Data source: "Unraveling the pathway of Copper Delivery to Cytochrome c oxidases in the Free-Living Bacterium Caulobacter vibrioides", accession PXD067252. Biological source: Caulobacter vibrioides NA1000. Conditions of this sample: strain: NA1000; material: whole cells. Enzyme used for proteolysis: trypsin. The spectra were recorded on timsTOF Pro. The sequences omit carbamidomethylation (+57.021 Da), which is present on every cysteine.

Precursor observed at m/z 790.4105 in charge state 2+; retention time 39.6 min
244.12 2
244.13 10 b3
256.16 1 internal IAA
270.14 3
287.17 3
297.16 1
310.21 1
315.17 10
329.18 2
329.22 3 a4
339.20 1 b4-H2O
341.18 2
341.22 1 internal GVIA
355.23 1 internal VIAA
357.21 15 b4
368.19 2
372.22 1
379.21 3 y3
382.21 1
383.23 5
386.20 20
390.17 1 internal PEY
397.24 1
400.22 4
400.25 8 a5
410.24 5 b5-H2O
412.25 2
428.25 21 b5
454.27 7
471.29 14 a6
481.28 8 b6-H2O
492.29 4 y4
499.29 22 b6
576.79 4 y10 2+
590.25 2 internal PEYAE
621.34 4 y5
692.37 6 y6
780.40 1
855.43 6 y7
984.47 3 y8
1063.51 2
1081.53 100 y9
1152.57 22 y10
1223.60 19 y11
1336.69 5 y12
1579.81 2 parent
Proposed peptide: SGVIAAPEYAELGFR [very high, 99%]
Mods: none; Molecular formula: C72H110N18O22; Precursor error: +1.4 ppm; Share of listed intensity explained: 81%; Backbone bonds with an ion: 10 of 14; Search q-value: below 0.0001; Protein: 3-oxoacyl-[acyl-carrier-protein] synthase 1 (CCNA_03835, A0A0H3CCM3); Organism: Caulobacter vibrioides; Order not shown by the fragments: S1-V3, G13-R15